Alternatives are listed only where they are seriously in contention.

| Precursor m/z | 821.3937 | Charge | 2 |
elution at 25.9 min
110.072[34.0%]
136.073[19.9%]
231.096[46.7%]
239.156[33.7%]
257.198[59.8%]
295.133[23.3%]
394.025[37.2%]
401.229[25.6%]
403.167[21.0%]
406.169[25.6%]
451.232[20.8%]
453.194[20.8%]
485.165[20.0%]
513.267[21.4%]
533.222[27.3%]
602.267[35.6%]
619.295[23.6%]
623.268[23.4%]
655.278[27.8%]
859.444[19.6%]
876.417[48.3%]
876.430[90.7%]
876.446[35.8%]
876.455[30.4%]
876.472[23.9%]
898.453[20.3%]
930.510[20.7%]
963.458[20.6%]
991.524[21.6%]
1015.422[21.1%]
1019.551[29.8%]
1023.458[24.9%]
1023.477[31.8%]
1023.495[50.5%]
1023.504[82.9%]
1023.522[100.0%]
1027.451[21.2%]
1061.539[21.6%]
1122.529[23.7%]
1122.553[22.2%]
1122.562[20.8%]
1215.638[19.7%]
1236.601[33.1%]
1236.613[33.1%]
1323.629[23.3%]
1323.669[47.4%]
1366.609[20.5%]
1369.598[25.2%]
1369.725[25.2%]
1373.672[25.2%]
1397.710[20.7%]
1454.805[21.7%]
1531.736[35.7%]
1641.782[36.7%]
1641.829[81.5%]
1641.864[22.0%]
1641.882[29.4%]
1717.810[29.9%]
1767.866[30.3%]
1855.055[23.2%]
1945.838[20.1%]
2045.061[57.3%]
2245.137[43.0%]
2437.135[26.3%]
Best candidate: GGGFSNVFPRPSYQE (confident)
Modified residues: none; Molecular formula: C74H104N20O23; Theoretical neutral mass: 1640.7583 Da; Error: +8.8 ppm; Intensity explained: 17%; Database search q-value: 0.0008; From protein: Tripeptidyl-peptidase 1 (TPP1, O14773); Species: Homo sapiens; Precursor neutral mass: 1640.773 Da
Identified fragments: [(623.268, "y5"), (876.417, "y7"), (1023.495, "y8"), (1122.562, "y9"), (1236.601, "y10"), (1323.629, "y11"), (406.169, "b5"), (619.295, "b7"), (602.267, "b7-NH3"), (1641.782, "prec"), (136.073, "Y immonium")]

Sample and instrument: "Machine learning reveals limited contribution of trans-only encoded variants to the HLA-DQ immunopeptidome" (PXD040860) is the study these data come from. Organism of origin: Homo sapiens. Sample details: run type: fraction series; strain: IHW09100; material: HLA-homozygous B lymphoblastoid cells; medium: RPMI with 15% fetal bovine serum and sodium pyruvate; extract: HLA-DQ-bound peptides (SPVL3 antibody affinity eluate); fraction: RP-HPLC fraction 21. Enzyme: none (no digestion step). The spectra were recorded on TripleTOF 5600.